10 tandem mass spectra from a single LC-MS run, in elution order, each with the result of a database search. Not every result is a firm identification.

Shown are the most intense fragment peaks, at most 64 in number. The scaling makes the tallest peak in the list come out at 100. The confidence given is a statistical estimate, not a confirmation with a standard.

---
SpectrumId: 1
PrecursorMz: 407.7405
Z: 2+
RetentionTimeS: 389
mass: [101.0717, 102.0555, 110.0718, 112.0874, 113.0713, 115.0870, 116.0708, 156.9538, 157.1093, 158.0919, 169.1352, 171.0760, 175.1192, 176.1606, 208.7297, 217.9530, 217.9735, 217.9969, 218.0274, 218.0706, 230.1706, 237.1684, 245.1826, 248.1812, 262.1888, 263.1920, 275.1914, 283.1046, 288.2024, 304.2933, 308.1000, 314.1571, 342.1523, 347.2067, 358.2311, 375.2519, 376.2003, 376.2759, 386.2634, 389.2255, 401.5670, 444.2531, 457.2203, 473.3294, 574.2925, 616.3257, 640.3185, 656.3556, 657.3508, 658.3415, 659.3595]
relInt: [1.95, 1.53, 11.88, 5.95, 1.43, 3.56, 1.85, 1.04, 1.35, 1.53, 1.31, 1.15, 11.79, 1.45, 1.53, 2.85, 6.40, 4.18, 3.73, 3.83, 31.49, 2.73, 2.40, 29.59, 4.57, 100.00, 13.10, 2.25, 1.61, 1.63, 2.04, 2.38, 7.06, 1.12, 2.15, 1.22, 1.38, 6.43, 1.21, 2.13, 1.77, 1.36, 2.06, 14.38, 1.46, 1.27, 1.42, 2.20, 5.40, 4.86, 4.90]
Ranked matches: no peptide assigned
Measured neutral mass: 813.466 Da

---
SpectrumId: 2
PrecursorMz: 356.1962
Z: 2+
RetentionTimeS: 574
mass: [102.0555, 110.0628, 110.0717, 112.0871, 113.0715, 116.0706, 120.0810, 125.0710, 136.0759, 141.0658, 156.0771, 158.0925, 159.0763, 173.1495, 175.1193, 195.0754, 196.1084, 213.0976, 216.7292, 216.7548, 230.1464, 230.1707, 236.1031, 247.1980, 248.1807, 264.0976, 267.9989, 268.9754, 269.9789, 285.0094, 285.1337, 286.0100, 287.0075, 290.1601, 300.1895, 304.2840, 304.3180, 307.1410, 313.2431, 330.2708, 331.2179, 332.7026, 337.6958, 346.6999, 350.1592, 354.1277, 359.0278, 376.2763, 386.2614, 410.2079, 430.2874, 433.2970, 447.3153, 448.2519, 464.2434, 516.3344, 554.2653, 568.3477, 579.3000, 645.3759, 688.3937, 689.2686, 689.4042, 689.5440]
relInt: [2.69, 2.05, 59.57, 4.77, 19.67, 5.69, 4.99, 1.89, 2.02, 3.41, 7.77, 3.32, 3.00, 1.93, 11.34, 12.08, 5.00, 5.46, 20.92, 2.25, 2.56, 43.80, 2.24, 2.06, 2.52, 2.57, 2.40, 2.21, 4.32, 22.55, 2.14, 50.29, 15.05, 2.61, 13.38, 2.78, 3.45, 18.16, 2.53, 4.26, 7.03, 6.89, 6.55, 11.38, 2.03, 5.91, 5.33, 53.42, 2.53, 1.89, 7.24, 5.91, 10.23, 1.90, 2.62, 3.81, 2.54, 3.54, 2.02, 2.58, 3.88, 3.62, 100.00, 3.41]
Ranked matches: no peptide assigned
Measured neutral mass: 710.378 Da

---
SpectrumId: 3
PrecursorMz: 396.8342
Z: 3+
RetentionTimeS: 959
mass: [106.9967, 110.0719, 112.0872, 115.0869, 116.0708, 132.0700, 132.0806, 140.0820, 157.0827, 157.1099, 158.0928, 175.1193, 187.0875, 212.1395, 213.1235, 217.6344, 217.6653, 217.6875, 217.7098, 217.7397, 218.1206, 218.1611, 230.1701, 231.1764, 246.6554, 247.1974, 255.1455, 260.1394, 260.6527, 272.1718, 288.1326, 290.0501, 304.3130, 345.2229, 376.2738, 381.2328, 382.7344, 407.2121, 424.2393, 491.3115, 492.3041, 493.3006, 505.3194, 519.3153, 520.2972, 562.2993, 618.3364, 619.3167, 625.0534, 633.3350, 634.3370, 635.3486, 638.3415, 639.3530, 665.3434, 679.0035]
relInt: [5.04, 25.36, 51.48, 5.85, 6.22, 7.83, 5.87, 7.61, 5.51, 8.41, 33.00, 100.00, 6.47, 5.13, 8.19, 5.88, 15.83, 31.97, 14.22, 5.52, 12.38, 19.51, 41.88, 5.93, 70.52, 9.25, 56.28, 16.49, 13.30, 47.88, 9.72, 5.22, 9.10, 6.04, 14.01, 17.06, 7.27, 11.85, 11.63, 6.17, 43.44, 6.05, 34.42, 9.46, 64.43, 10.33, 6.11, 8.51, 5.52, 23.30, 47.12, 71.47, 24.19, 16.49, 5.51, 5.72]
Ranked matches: unidentified
Measured neutral mass: 1187.481 Da

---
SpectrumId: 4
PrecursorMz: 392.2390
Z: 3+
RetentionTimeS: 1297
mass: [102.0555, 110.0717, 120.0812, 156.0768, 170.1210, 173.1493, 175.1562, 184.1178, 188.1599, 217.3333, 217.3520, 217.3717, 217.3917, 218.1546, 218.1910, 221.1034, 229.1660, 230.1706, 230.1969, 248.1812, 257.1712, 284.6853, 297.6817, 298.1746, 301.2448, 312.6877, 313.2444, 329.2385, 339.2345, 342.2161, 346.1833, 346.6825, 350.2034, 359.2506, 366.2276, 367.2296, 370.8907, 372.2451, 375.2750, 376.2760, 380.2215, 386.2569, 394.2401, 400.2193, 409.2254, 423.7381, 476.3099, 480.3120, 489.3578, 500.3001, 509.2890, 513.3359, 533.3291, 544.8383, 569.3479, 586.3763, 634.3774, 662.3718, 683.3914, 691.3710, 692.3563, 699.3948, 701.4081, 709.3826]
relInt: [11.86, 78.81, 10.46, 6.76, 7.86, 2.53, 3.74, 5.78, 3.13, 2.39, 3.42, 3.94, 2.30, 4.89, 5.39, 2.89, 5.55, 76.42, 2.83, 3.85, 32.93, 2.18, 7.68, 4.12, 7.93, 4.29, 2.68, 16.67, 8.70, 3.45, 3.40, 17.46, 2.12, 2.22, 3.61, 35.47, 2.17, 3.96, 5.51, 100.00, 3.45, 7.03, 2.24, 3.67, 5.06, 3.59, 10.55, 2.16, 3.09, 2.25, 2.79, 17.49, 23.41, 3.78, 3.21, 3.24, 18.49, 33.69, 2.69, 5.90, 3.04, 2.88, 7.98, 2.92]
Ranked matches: unassigned
Measured neutral mass: 1173.695 Da

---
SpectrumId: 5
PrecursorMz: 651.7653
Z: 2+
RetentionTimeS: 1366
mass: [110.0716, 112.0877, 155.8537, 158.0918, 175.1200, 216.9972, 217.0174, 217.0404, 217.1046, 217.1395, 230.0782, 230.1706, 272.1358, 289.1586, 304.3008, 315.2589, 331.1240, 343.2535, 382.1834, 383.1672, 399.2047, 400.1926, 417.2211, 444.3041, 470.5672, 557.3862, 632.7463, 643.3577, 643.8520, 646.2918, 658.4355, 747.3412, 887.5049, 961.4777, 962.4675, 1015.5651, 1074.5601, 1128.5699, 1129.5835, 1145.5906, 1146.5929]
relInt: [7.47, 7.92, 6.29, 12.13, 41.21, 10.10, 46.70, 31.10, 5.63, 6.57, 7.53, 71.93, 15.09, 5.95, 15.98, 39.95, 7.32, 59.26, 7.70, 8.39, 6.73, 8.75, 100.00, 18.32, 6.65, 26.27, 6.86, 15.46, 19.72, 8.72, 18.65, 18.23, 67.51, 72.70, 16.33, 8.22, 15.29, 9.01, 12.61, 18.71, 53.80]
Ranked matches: no confident match
Measured neutral mass: 1301.516 Da

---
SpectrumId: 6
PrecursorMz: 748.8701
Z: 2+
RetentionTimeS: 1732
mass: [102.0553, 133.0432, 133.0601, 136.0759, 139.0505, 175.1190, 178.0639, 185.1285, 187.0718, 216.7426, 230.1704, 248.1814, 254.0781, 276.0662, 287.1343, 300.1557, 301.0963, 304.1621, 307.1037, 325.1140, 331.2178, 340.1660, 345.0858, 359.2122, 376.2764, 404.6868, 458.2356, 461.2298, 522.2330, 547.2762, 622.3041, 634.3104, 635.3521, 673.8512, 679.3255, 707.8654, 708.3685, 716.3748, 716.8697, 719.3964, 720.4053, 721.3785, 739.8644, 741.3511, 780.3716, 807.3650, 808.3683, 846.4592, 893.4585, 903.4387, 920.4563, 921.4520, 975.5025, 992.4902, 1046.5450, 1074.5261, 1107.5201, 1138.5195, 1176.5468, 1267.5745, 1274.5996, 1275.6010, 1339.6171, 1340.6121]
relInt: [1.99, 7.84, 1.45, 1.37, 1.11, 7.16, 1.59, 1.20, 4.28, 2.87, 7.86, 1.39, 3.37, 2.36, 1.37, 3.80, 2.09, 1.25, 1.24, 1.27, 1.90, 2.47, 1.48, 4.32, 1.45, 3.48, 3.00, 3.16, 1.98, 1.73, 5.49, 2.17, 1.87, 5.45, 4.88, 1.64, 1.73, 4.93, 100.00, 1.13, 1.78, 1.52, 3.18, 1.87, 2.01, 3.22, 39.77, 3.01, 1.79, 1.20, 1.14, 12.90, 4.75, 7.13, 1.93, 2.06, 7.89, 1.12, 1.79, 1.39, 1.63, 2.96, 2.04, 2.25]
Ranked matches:
* (+229.16)-EGMSIVEAM(+15.99)ER | very likely
Molecular formula: C58[13C]4H106N15[15N]O22S2 | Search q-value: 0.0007 | Measured neutral mass: 1495.726 Da
Peak assignments: 716.8697 (precursor-CH4SO^2), 230.1704 (tag ion), 175.1190 (y1), 975.5025 (b7), 359.2122 (b1), 739.8644 (precursor-H2O^2), 846.4592 (b6), 458.2356 (y4-CH4SO), 634.3104 (b4), 1074.5261 (y10-CH4SO), 102.0553 (imm(E)), 522.2330 (y4), 1046.5450 (b8), 331.2178 (a1), 547.2762 (b3), 287.1343 (y2-NH3), 304.1621 (y2), 1138.5195 (y10)

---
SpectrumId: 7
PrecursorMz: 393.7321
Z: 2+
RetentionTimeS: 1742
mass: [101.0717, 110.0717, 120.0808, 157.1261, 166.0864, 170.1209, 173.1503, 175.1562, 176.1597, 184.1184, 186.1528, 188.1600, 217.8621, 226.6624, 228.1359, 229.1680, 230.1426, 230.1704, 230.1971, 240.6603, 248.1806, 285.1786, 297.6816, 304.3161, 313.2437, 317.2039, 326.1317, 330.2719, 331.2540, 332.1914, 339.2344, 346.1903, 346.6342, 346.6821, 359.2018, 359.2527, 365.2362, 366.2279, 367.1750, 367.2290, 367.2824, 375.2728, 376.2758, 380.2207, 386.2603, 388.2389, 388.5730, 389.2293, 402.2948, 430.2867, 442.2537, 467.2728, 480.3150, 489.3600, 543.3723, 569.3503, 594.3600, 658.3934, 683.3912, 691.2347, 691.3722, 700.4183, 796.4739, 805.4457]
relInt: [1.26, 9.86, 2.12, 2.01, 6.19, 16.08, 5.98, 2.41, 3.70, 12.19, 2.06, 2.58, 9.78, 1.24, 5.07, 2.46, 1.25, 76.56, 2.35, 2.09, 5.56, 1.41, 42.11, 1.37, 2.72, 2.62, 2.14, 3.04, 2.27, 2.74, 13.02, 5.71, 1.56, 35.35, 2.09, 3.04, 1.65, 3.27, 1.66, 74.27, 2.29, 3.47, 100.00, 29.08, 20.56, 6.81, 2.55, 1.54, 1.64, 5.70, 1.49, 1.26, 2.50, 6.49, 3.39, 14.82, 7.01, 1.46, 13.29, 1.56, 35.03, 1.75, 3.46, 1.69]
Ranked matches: unassigned
Measured neutral mass: 785.450 Da

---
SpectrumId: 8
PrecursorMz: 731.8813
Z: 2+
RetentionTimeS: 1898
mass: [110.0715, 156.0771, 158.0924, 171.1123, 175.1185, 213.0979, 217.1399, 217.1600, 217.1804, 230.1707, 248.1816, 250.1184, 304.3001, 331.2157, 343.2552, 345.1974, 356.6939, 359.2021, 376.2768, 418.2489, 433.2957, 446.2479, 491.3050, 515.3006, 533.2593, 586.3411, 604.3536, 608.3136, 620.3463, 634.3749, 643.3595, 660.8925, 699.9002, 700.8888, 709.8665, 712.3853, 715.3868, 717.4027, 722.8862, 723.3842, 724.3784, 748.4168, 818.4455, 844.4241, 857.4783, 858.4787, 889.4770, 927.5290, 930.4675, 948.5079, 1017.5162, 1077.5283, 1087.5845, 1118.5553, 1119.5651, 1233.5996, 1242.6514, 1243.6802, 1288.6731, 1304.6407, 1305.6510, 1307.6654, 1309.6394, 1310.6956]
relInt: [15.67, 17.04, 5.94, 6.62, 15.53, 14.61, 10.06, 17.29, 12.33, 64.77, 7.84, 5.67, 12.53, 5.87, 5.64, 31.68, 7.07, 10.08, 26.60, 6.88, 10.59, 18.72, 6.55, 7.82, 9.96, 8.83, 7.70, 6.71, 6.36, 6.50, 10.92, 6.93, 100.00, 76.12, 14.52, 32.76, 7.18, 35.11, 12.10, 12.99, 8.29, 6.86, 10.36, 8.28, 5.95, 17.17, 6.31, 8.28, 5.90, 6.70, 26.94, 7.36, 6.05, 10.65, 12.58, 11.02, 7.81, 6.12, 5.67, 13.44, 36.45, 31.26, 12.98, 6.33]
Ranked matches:
* (+229.16)-DTPLSLAC(+57.02)SGGR | likely
Measured neutral mass: 1461.748 Da
Peak assignments: 230.1707 (tag ion), 345.1974 (b1), 1017.5162 (y10), 446.2479 (b2), 175.1185 (y1), 723.3842 (precursor-H2O^2+i), 1119.5651 (y11+i), 722.8862 (precursor-H2O^2), 1118.5553 (y11), 927.5290 (b7), 515.3006 (a3), 418.2489 (a2), 1087.5845 (b8), 158.0924 (y1-NH3)

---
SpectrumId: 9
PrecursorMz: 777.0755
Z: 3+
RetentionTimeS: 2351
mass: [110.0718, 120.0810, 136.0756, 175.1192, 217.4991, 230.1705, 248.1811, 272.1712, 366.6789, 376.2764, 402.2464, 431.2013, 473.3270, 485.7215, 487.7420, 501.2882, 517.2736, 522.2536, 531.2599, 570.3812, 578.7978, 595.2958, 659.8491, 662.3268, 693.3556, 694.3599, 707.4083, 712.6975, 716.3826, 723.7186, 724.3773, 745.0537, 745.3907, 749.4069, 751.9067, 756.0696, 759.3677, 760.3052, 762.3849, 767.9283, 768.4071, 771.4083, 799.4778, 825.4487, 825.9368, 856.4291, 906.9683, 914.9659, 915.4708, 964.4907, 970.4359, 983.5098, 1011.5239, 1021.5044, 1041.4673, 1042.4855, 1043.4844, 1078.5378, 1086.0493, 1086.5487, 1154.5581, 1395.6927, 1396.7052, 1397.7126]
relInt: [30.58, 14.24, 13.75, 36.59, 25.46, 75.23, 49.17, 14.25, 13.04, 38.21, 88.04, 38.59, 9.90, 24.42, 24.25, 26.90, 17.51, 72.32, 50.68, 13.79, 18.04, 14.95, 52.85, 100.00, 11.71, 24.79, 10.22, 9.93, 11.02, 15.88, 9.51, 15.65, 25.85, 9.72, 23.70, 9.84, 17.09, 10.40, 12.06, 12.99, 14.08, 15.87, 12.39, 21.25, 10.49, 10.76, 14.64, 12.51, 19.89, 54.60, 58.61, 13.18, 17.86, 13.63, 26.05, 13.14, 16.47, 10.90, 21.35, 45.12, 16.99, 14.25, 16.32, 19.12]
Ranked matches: no confident match
Measured neutral mass: 2328.205 Da

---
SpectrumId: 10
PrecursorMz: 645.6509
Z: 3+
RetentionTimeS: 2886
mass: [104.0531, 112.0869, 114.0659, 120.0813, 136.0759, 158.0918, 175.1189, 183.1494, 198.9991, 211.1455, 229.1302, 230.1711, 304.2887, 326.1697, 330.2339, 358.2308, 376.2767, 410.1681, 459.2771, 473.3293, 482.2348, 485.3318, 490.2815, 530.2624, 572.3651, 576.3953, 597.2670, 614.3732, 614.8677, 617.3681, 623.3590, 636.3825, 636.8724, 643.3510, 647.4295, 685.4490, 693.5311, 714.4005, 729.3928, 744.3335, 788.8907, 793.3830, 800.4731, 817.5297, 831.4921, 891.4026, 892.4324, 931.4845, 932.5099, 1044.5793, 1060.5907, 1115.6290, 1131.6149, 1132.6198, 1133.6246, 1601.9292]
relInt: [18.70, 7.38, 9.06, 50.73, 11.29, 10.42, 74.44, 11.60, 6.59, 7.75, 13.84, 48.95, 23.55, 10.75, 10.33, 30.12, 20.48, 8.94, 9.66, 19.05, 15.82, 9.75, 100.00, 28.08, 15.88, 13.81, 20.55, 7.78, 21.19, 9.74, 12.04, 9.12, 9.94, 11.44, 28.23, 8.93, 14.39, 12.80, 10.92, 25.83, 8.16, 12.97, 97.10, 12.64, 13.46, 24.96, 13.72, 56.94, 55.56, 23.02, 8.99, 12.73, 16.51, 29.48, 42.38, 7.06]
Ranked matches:
* (+229.16)-ALAEDSDIFFDYSGR | very likely
Molecular formula: C84[13C]4H128N19[15N]O29 | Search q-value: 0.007 | Measured neutral mass: 1933.931 Da
Peak assignments: 175.1189 (y1), 120.0813 (imm(F)), 230.1711 (tag ion), 744.3335 (y6), 891.4026 (y7), 597.2670 (y5), 482.2348 (y4), 136.0759 (imm(Y)), 729.3928 (b5), 158.0918 (y1-NH3), 485.3318 (b3), 614.3732 (b4), 112.0869 (imm(R-NH3))
Likely interfering peptide: (+229.16)-QTLLDMIAR/2 at m/z 645.38, with 459.2771 (b2), 490.2815 (y4), 572.3651 (b3), 685.4490 (b4), 800.4731 (b5)

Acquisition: Sample origin: Rattus norvegicus. Conditions of this sample: material: adenohypophysis; multiplexed conditions: negative control and GnRH (gonadorelin) treated. Proteolytic enzyme: trypsin. Spectra were recorded on Q Exactive HF using HCD fragmentation.